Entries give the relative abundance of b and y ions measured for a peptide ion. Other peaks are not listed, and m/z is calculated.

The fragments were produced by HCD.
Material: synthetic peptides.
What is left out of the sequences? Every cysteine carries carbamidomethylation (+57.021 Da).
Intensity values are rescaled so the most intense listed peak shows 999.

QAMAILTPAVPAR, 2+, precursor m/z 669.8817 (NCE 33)
- 175.119  155 [y1]
- 200.103  214 [b2]
- 305.687  24 [y6(2+)]
- 331.143  260 [b3]
- 343.209  210 [y3]
- 402.181  196 [b4]
- 442.277  40 [y4]
- 513.314  27 [y5]
- 515.265  69 [b5]
- 610.367  757 [y6]
- 711.415  616 [y7]
- 729.396  21 [b7]
- 824.499  999 [y8]
- 937.583  491 [y9]
- 1008.620  381 [y10]
- 1139.661  374 [y11]
- 1210.698  48 [y12]

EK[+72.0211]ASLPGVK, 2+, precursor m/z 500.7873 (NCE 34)
- 147.113  130 [y1]
- 246.181  52 [y2]
- 303.203  72 [y3]
- 330.166  66 [b2]
- 400.255  999 [y4]
- 401.203  30 [b3]
- 436.266  40 [y8(2+)]
- 513.340  93 [y5]
- 600.372  272 [y6]
- 601.319  8 [b5]
- 671.409  709 [y7]
- 871.525  12 [y8]

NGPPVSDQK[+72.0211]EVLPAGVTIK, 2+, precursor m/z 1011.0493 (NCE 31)
- 147.113  125 [y1]
- 172.072  38 [b2]
- 260.197  57 [y2]
- 269.124  281 [b3]
- 361.245  249 [y3]
- 366.177  42 [b4]
- 460.313  28 [y4]
- 465.246  208 [b5]
- 517.334  123 [y5]
- 552.278  35 [b6]
- 588.372  17 [y6]
- 612.299  17 [b11(2+)]
- 667.305  47 [b7]
- 668.841  8 [b12(2+)]
- 685.424  999 [y7]
- 717.367  35 [b13(2+)]
- 778.930  4 [y14(2+)]
- 795.363  38 [b8]
- 798.508  295 [y8]
- 876.991  76 [y16(2+)]
- 881.455  12 [b17(2+)]
- 897.577  87 [y9]
- 925.517  699 [y17(2+)]
- 954.028  89 [y18(2+)]
- 995.479  51 [b9]
- 1026.619  159 [y10]
- 1124.522  35 [b10]
- 1223.590  65 [b11]
- 1226.735  95 [y11]
- 1336.674  25 [b12]
- 1354.794  89 [y12]
- 1433.727  5 [b13]
- 1469.821  65 [y13]
- 1504.764  17 [b14]
- 1556.853  337 [y14]
- 1655.921  3 [y15]
- 1660.854  8 [b16]
- 1752.974  40 [y16]
- 1850.027  3 [y17]

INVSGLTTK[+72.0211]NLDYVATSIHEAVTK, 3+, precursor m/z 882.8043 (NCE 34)
- 147.113  65 [y1]
- 228.134  999 [b2]
- 248.160  160 [y2]
- 327.203  141 [b3]
- 342.687  26 [y6(2+)]
- 347.229  42 [y3]
- 399.229  36 [y7(2+)]
- 414.235  46 [b4]
- 418.266  100 [y4]
- 471.256  40 [b5]
- 493.269  24 [y9(2+)]
- 528.788  32 [y10(2+)]
- 547.309  81 [y5]
- 584.340  47 [b6]
- 684.367  249 [y6]
- 717.367  22 [y13(2+)]
- 797.452  65 [y7]
- 930.989  25 [y16(2+)]
- 981.513  29 [y17(2+)]
- 982.023  34 [b18(2+)]
- 985.531  219 [y9]
- 986.552  118 [b9]
- 1032.036  49 [y18(2+)]
- 1056.568  519 [y10]
- 1117.089  26 [y20(2+)]
- 1155.637  236 [y11]
- 1160.605  44 [y21(2+)]
- 1318.700  236 [y12]
- 1328.706  34 [b12]
- 1433.727  250 [y13]
- 1546.811  117 [y14]
- 1660.854  136 [y15]
- 1661.875  148 [b15]
- 1860.970  33 [y16]

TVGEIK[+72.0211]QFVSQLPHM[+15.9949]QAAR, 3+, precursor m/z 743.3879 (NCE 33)
- 175.119  999 [y1]
- 201.123  393 [b2]
- 258.145  493 [b3]
- 387.187  418 [b4]
- 500.271  134 [b5]
- 729.346  406 [y6]
- 1289.674  519 [b11]
- 1402.758  337 [b12]